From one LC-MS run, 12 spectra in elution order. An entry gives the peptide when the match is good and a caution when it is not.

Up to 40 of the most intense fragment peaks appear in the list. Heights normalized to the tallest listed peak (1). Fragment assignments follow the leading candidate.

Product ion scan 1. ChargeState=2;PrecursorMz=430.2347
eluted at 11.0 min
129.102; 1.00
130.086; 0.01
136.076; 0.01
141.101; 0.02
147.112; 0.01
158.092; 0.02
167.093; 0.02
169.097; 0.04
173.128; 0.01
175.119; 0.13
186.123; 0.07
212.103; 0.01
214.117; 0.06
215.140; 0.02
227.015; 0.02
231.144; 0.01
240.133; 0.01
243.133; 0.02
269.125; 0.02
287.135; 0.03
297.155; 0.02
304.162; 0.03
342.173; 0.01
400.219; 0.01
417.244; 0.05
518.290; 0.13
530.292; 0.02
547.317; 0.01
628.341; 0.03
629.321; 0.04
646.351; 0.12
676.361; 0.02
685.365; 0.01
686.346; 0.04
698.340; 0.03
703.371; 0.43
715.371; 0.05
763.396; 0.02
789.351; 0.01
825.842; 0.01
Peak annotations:
m/z 129.102: a1
m/z 158.092: y1-NH3
m/z 175.119: y1
m/z 186.123: a2
m/z 214.117: b2
m/z 215.140: internal TI
m/z 243.133: internal IE
m/z 287.135: y2-NH3
m/z 304.162: y2
m/z 342.173: b3
m/z 400.219: y3-NH3
m/z 417.244: y3
m/z 518.290: y4
m/z 628.341: y5-H2O
m/z 629.321: y5-NH3
m/z 646.351: y5
m/z 686.346: y6-NH3
m/z 703.371: y6
Peptide call: [+57.0215]-VGQTIER
Match probability: 85%
Formula: C35H62N12O13
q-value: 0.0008

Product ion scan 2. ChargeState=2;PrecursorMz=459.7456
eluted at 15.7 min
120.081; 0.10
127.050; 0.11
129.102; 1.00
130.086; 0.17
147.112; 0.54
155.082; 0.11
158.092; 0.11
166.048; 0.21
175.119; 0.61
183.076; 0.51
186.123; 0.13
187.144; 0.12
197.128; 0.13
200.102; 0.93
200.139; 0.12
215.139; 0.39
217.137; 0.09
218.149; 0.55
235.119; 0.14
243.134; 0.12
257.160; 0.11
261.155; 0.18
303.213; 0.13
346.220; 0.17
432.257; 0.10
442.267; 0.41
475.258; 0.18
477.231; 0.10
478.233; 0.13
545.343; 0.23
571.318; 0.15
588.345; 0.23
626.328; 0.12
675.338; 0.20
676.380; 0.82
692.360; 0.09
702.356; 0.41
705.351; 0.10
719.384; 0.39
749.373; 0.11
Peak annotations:
m/z 158.092: y1-NH3
m/z 175.119: y1
m/z 183.076: b2-NH3
m/z 200.102: b2
m/z 346.220: y2
m/z 475.258: y3
m/z 571.318: y4-NH3
m/z 588.345: y4
m/z 702.356: y5-NH3
m/z 719.384: y5
Peptide call: AQMIEK[+43.0058]R
Match probability: 85%
Formula: C37H67N13O12S
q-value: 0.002

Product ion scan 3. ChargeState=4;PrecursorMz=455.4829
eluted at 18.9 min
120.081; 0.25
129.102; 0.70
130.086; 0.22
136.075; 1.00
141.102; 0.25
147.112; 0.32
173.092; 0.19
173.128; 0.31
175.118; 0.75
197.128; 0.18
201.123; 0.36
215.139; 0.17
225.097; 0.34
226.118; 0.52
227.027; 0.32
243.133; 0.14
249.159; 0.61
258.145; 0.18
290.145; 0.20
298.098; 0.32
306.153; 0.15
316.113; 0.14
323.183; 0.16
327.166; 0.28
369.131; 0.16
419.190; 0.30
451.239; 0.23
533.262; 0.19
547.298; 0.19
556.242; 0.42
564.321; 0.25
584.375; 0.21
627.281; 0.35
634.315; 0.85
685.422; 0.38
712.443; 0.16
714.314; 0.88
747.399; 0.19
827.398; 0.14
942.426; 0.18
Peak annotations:
m/z 175.118: y1
m/z 290.145: y2
m/z 306.153: b2-NH3
m/z 316.113: internal EAD
m/z 323.183: b2
m/z 419.190: y3
m/z 451.239: b3
m/z 547.298: b4-NH3
m/z 556.242: y4
m/z 564.321: b4
m/z 627.281: y5
m/z 714.314: y6
m/z 827.398: y7
m/z 942.426: y8
Peptide call: KH[+57.0215]QLLEADISAHEDR
Match probability: 45%
Close rivals: [+57.0215]-KHQLLEADISAHEDR 25%
The peaks do not settle the modification site.

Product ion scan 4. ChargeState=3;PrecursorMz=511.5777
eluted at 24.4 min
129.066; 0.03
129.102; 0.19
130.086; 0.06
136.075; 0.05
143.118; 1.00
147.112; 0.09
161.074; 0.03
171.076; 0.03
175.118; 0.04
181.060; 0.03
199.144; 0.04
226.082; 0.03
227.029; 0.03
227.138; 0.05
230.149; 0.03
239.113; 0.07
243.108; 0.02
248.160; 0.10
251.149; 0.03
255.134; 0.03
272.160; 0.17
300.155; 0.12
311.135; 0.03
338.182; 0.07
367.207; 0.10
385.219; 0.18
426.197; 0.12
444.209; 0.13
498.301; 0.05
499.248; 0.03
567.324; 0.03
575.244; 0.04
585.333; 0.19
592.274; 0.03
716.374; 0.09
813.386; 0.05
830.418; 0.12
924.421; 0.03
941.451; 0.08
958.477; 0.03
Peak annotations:
m/z 129.102: y1-H2O
m/z 130.086: y1-NH3
m/z 143.118: a1
m/z 147.112: y1
m/z 230.149: y2-H2O
m/z 239.113: internal HT
m/z 243.108: internal QN
m/z 248.160: y2
m/z 251.149: internal IH
m/z 272.160: a2
m/z 300.155: b2
m/z 338.182: internal SIH
m/z 367.207: y3-H2O
m/z 385.219: y3
m/z 426.197: b4-H2O
m/z 444.209: b4
m/z 498.301: y4
m/z 567.324: y5-H2O
m/z 575.244: b5
m/z 585.333: y5
m/z 716.374: y6
m/z 813.386: y7-NH3
m/z 830.418: y7
m/z 941.451: y8-NH3
m/z 958.477: y8
Peptide call: [+57.0215]-LESGMQNMSIHTK
Match probability: 75%

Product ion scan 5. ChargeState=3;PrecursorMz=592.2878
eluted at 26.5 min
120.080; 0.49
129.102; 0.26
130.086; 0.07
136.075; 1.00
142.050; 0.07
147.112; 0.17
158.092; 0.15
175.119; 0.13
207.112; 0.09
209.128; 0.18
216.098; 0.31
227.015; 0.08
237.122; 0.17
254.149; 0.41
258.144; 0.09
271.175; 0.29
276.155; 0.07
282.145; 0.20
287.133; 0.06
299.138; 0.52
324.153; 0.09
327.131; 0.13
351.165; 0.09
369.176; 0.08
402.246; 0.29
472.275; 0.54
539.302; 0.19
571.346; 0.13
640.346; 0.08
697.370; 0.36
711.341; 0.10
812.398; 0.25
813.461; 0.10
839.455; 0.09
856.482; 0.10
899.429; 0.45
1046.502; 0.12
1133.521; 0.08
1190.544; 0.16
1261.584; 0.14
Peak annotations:
m/z 120.080: imm. F
m/z 158.092: a1
m/z 175.119: y1
m/z 216.098: internal SQ
m/z 271.175: a2
m/z 282.145: b2-NH3
m/z 287.133: internal SQA
m/z 369.176: b3-NH3
m/z 402.246: y4
m/z 539.302: y5
m/z 640.346: y6
m/z 697.370: y7
m/z 711.341: b7-H2O
m/z 812.398: y8
m/z 899.429: y9
m/z 1046.502: y10
m/z 1133.521: y11
m/z 1190.544: y12
m/z 1261.584: y13
Peptide call: [+57.0215]-QLSQAGSFSDGTHGGLR
Match probability: 55%

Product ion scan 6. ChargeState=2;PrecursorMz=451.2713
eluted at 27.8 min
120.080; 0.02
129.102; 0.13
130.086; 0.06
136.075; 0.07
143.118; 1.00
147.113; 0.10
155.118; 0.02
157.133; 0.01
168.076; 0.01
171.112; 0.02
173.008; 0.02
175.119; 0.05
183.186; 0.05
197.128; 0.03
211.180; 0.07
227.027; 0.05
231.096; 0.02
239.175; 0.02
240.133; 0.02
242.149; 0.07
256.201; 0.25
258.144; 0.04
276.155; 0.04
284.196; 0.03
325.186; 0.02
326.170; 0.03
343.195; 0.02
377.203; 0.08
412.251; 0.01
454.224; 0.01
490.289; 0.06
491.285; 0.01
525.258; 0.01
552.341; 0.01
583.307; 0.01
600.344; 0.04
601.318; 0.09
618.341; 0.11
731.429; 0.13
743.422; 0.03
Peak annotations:
m/z 129.102: y1-H2O
m/z 130.086: y1-NH3
m/z 143.118: a1
m/z 147.113: y1
m/z 171.112: b1
m/z 231.096: internal TE
m/z 242.149: internal LQ
m/z 256.201: a2
m/z 258.144: y2-H2O
m/z 276.155: y2
m/z 284.196: b2
m/z 325.186: internal QLT-H2O
m/z 343.195: internal QLT
m/z 377.203: y3
m/z 412.251: b3
m/z 490.289: y4
m/z 600.344: y5-H2O
m/z 601.318: y5-NH3
m/z 618.341: y5
m/z 731.429: y6
Peptide call: [+57.0215]-LLQLTEK
Match probability: 85%
Formula: C40H72N10O13
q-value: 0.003

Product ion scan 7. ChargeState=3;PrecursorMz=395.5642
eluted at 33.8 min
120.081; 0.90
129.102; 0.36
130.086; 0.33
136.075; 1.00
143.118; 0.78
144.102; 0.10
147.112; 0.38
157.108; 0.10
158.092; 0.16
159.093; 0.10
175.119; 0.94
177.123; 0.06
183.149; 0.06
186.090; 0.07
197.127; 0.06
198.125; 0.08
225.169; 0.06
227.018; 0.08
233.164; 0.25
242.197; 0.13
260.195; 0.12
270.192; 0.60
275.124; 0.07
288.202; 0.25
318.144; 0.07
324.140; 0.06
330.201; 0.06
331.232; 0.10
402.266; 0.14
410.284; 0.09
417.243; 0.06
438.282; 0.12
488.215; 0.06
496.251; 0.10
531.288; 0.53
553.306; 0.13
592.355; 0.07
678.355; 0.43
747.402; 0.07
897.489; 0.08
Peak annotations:
m/z 120.081: imm. F
m/z 129.102: y1-H2O
m/z 130.086: y1-NH3
m/z 147.112: y1
m/z 175.119: b3-H2O²⁺
m/z 242.197: a2
m/z 260.195: y2
m/z 270.192: b2
m/z 331.232: y3
m/z 402.266: y4
m/z 410.284: a4
m/z 438.282: b4
m/z 553.306: b5
m/z 747.402: y7
m/z 897.489: y9-H2O
Peptide call: RIPADT[-18.0106]FAALK
Match probability: 85%
Formula: C55H89N15O14
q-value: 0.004

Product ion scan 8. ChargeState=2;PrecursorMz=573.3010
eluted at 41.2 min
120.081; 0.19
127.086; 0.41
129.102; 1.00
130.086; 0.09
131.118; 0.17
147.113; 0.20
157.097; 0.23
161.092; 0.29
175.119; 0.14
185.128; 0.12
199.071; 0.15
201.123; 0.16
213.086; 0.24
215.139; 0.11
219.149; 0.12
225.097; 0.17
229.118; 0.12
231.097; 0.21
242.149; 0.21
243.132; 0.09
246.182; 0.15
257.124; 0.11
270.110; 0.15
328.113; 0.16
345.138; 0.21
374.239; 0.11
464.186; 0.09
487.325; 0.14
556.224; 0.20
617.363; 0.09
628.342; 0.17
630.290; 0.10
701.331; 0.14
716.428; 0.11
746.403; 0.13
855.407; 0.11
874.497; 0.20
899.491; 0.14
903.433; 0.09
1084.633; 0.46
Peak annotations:
m/z 161.092: y2
m/z 215.139: a2
m/z 243.132: b2
m/z 630.290: b5
m/z 701.331: b6
m/z 855.407: b7-NH3
Peptide call: LEQQMAK[+43.0058]IAA
Match probability: 40%

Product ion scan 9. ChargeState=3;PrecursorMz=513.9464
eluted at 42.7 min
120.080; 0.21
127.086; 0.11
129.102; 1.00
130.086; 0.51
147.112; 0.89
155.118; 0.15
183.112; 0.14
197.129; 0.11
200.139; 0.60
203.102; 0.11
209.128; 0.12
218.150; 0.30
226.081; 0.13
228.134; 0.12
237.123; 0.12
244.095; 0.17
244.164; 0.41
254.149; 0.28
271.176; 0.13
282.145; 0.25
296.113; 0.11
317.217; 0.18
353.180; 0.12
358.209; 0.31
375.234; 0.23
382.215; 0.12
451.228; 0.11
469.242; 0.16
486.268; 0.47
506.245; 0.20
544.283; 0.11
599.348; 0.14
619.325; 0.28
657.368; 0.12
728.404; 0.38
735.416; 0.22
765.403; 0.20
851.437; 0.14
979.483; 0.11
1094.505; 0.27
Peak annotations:
m/z 120.080: imm. F
m/z 129.102: y1-H2O
m/z 130.086: y1-NH3
m/z 147.112: y1
m/z 506.245: b4
m/z 619.325: b5
Peptide call: HRPDLIDFDK[+43.0058]LK
Match probability: 35%

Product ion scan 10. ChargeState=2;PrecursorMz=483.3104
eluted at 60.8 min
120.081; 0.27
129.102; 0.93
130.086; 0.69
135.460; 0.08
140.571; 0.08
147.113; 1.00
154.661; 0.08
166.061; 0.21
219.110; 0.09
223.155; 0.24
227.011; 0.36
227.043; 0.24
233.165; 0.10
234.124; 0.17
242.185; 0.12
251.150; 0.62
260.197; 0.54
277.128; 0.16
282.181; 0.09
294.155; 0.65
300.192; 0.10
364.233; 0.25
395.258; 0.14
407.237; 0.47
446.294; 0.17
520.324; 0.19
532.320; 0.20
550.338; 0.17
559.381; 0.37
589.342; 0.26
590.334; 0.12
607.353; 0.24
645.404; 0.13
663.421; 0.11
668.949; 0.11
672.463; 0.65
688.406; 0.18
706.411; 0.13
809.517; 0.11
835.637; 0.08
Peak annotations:
m/z 129.102: a1
m/z 130.086: y1-NH3
m/z 147.113: y1
m/z 223.155: internal HL-CO
m/z 242.185: y2-H2O
m/z 251.150: internal HL
m/z 260.197: y2
m/z 282.181: internal LSV-H2O
m/z 294.155: b2
m/z 300.192: internal LSV
m/z 364.233: internal HLL
m/z 407.237: b3
m/z 446.294: y4
m/z 520.324: b4
m/z 559.381: y5
m/z 589.342: b5-H2O
m/z 607.353: b5
m/z 672.463: y6
m/z 688.406: b6-H2O
m/z 706.411: b6
m/z 809.517: y7
Peptide call: [+43.0058]-LHLLSVLK
Match probability: 85%
Formula: C45H80N12O11
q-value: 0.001

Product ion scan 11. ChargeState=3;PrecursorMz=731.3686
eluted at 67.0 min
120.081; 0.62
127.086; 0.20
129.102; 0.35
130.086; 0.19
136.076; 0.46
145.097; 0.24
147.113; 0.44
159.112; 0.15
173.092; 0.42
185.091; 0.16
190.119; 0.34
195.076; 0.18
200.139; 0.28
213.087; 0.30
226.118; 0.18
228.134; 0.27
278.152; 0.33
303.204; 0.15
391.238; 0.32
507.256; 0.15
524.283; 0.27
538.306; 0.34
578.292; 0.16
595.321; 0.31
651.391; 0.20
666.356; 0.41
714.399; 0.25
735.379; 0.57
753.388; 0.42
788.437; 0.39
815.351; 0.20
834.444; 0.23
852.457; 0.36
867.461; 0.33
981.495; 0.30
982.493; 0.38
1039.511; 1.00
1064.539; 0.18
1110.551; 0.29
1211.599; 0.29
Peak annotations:
m/z 120.081: imm. F
m/z 129.102: y1-H2O
m/z 130.086: y1-NH3
m/z 145.097: internal TA-CO
m/z 147.113: y1
m/z 173.092: internal TA
m/z 226.118: b2-NH3
m/z 278.152: y2
m/z 391.238: y3
m/z 507.256: b5-NH3
m/z 524.283: b5
m/z 538.306: y4
m/z 578.292: b6-NH3
m/z 595.321: b6
m/z 651.391: y5
m/z 666.356: b7
m/z 735.379: b8-H2O
m/z 753.388: b8
m/z 834.444: b9-H2O
m/z 852.457: b9
m/z 867.461: y7
m/z 981.495: b10
m/z 982.493: y8
m/z 1039.511: y9
m/z 1064.539: b11-H2O
m/z 1110.551: y10
m/z 1211.599: y11
Peptide call: KNGQ[-17.0265]LAASVETAGDSELFLMK
Match probability: 35%
Close rivals: KN[-17.0265]GQLAASVETAGDSELFLMK 35%
The peaks do not settle the modification site.

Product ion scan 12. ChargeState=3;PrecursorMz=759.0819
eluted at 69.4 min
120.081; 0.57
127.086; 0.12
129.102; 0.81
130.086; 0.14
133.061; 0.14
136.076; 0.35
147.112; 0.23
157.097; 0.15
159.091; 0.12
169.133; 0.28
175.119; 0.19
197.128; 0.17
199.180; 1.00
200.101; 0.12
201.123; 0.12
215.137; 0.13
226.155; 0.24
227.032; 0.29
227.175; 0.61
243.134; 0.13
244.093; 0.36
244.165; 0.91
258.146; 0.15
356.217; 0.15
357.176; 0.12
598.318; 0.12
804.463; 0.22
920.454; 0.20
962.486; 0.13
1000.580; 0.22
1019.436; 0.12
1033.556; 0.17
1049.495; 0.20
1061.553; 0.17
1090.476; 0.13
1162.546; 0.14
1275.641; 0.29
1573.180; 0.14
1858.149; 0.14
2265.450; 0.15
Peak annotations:
m/z 120.081: imm. F
m/z 129.102: y1-H2O
m/z 130.086: y1-NH3
m/z 147.112: y1
m/z 157.097: internal GV
m/z 169.133: internal PV-CO
m/z 197.128: internal PV
m/z 199.180: a2
m/z 200.101: internal AQ
m/z 226.155: y2-H2O
m/z 227.175: b2
m/z 244.165: y2
m/z 804.463: y7
m/z 962.486: b10
m/z 1000.580: y9
m/z 1033.556: a11
m/z 1061.553: b11
m/z 1275.641: b13
Peptide call: LLEAQIASGGVVDPVNSVFLPK with a sodium ion in place of a proton (+21.982 Da); the site is not settled
Match probability: 40%

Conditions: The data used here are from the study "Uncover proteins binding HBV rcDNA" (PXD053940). The specimen is from Homo sapiens. The sample: strain: HepG2-NTCP-K7; material: cell extract; time: 5 min; extract: streptavidin bead pull-down, urea elution. The digestion used trypsin. Precursors were fragmented using HCD; instrument: Orbitrap Exploris 480.